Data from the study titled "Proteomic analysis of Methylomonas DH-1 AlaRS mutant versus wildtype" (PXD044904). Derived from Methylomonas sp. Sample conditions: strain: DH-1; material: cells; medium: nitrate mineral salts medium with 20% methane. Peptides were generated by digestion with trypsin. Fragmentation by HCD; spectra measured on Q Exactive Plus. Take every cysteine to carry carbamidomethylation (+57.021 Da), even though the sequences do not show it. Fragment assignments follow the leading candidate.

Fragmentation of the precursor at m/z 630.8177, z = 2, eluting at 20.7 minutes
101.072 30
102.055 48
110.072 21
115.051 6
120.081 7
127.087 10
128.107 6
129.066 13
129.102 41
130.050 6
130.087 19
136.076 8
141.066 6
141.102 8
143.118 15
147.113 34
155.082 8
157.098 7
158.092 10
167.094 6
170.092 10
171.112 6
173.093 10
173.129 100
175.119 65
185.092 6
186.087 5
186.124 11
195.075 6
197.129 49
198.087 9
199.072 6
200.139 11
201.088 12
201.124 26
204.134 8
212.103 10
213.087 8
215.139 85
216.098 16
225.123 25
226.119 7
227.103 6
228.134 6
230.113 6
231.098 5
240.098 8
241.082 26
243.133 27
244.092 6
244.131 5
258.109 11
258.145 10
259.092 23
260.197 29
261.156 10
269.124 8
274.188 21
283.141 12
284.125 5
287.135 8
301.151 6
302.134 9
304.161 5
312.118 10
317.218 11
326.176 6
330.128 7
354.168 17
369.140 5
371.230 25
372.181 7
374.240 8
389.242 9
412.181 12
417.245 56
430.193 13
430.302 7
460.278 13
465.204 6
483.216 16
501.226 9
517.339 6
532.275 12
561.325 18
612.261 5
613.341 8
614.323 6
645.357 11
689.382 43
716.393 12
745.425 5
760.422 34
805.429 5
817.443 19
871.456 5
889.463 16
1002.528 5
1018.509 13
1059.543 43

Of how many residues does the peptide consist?
12 amino acid residues.

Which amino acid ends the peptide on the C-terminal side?
Lysine, i.e. K.

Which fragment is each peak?
- y1 +K, 147.113
- y2 +I, 260.197
- y3 +E, 389.242
- y4 +A, 460.278
- y5 +T, 561.325
- y7 +GA, 689.382
- y8 +A, 760.422
- y9 +E, 889.463
- y10 +E, 1018.509
- b2 +EL, 243.133
- b3 +E, 372.181
- b4 +E, 501.226
- y1-18, 129.102
- y1-17, 130.087
- y3-18, 371.230
- y9-18, 871.456
- b2-18, 225.123
- b3-18, 354.168
- a1, 102.055
- a2, 215.139
- internal GAT-18, 212.103
- internal ATA-18, 226.119
- internal GAT, 230.113
- internal EAG-18, 240.098
- internal ATA, 244.131
- internal EAG, 258.109
- internal TAE-18, 284.125
- internal AGAT, 301.151
- internal TAE, 302.134
- internal EEA-18, 312.118
- internal EEA, 330.128

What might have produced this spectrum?
ELEEAGATAEIK
Estimated probability: 0.99
Other contenders: none in contention

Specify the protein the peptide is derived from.
Large ribosomal subunit protein bL12 (rplL, A0ABY2CR36, Methylomonas methanica), residues 111 to 122; the same sequence is also encoded elsewhere (other genes: 1).

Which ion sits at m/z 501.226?
m/z 501.226, ion b4, the first 4 residues (ELEE), charge 1+.